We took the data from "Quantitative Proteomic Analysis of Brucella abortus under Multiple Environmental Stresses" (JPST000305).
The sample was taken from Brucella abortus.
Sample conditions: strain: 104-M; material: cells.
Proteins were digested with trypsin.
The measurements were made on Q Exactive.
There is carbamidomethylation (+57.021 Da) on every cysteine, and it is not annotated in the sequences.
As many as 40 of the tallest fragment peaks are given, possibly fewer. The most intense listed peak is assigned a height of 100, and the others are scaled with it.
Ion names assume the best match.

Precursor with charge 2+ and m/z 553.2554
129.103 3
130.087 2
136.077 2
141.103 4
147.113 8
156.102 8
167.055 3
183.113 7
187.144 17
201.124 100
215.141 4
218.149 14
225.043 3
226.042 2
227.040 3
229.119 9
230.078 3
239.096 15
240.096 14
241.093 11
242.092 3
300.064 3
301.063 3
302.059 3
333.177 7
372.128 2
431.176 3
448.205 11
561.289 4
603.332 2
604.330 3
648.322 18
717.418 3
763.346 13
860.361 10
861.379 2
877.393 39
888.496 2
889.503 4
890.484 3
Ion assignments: 147.113 y1+ +K; 218.149 y2+ +A; 333.177 y3+ +D; 448.205 y4+ +D; 561.289 y5+ +L; 648.322 y6+ +S; 763.346 y7+ +D; 877.393 y8+ +N; 229.119 b2+ +DI; 129.103 y1-H2O+; 130.087 y1-NH3+; 431.176 y4-NH3+; 860.361 y8-NH3+; 201.124 a2+; 230.078 internal-ND
Possible sequences:
#1 DINDSLDDAK - 0.99
Chemical formula: C44H72N12O21 | Backbone bonds with an ion: 8 of 9 | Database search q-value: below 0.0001 | From protein: Dual-specificity RNA methyltransferase RlmN (rlmN, Q57FT9) | Residues: 312-321 | Taxon: Brucella abortus | Order not fixed by the main ion series: D1-I2